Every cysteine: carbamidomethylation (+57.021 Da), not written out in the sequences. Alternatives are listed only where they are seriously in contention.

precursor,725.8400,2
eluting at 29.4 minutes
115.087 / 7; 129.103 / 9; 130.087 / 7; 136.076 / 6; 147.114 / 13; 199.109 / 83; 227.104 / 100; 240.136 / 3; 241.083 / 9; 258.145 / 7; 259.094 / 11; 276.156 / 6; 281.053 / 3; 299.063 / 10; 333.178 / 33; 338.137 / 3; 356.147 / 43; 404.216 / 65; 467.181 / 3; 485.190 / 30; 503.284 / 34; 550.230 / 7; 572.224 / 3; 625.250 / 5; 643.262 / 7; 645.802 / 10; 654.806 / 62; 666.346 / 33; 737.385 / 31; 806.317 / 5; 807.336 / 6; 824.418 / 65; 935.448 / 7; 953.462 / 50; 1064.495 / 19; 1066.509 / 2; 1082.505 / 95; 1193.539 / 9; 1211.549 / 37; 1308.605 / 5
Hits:
1. AAPEEESAYVAGEK [99%]
Elemental formula: C62H95N15O25 | Mass error: +2.1 ppm | Share of listed intensity explained: 96% | From protein: NSFL1 cofactor p47 (NSFL1C, Q9UNZ2) | Location: 159-172 | Measured neutral mass: 1449.665 Da | Order not fixed by the main ion series: none
Peaks accounted for:
115.087 / 7 [a2]; 129.103 / 9 [y1-18]; 130.087 / 7 [y1-17]; 136.076 / 6 [imm(Y)]; 147.114 / 13 [y1]; 199.109 / 83 [int(PE-28)]; 227.104 / 100 [int(PE)]; 240.136 / 3 [b3]; 241.083 / 9 [int(EE-18)]; 258.145 / 7 [y2-18]; 259.094 / 11 [int(EE)]; 276.156 / 6 [y2]; 281.053 / 3 [?]; 299.063 / 10 [?]; 333.178 / 33 [y3]; 338.137 / 3 [int(PEE-18)]; 356.147 / 43 [int(PEE)]; 404.216 / 65 [y4]; 467.181 / 3 [?]; 485.190 / 30 [int(PEEE)]; 503.284 / 34 [y5]; 550.230 / 7 [?]; 572.224 / 3 [int(PEEES)]; 625.250 / 5 [?]; 643.262 / 7 [int(PEEESA)]; 645.802 / 10 [y12-18^2]; 654.806 / 62 [y12^2]; 666.346 / 33 [y6]; 737.385 / 31 [y7]; 806.317 / 5 [?]; 807.336 / 6 [?]; 824.418 / 65 [y8]; 935.448 / 7 [y9-18]; 953.462 / 50 [y9]; 1064.495 / 19 [y10-18]; 1066.509 / 2 [?]; 1082.505 / 95 [y10]; 1193.539 / 9 [y11-18]; 1211.549 / 37 [y11]; 1308.605 / 5 [y12]

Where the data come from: The sample was sourced from Homo sapiens. Fragmentation mode: HCD.